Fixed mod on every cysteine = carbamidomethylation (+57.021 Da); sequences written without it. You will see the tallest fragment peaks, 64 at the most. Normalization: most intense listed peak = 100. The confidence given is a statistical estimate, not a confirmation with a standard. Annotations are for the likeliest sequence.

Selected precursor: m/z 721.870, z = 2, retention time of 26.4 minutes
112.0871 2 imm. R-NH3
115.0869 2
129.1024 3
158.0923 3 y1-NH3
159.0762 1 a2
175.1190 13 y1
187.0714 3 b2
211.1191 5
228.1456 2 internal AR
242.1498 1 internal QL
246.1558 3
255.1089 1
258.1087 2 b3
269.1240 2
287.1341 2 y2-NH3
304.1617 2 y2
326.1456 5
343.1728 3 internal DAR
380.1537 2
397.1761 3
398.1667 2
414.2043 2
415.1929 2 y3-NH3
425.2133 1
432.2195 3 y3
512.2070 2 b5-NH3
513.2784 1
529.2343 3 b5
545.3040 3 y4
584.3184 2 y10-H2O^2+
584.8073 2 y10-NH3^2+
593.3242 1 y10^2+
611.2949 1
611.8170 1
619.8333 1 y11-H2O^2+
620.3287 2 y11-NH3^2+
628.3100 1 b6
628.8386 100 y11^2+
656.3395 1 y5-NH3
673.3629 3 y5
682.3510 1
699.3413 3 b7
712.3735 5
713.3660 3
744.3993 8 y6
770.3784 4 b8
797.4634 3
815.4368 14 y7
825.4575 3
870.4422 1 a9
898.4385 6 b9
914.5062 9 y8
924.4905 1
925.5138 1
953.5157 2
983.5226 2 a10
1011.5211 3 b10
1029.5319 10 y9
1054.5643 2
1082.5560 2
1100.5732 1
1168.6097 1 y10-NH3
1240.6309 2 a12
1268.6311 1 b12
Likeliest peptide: ADARDVAAQLQER 99%
Modified residues: none
Calculated mass: 1441.7274 Da
Intensity explained: 80%
Bond coverage: 11 of 12
Order not fixed by the main ion series: A1-D2

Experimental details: Sample conditions: run type: standard. Fragmentation: HCD. Sample: chemically synthesised peptides.